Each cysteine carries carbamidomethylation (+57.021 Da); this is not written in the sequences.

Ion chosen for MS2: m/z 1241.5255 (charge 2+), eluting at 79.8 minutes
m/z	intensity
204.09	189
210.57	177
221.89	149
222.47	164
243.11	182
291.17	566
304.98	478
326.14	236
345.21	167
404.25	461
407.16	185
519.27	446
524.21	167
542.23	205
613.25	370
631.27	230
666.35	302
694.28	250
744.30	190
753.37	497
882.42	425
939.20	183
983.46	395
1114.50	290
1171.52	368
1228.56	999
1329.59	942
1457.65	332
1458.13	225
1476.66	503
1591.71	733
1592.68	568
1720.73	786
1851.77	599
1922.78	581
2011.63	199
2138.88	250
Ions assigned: 1228.56 y12, 1329.59 y13, 1720.73 y16, 1591.71 y15, 1851.77 y17, 1922.78 y18, 291.17 y3, 1476.66 y14, 753.37 y7, 404.25 y4, 519.27 y5, 882.42 y8, 983.46 y9, 613.25 b7-H2O, 1171.52 y11, 666.35 y6, 1114.50 y10, 2138.88 y20, 326.14 b4-H2O, 631.27 b7, 542.23 b6-H2O, 744.30 b8-H2O, 243.11 b3
First choice: GGQTSEAMEDFTGGMTESFDLGSK (0.99)
Formula: C102H156N26O42S2; Error: +2.1 ppm; Intensity explained: 75%; Bonds covered: 18 of 23; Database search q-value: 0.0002; Stretches of unproven order: G1-Q3, S5-E6, G22-K24

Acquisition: Protein digestion was performed with trypsin. MS2 spectra: HCD, acquired on Q Exactive HF-X.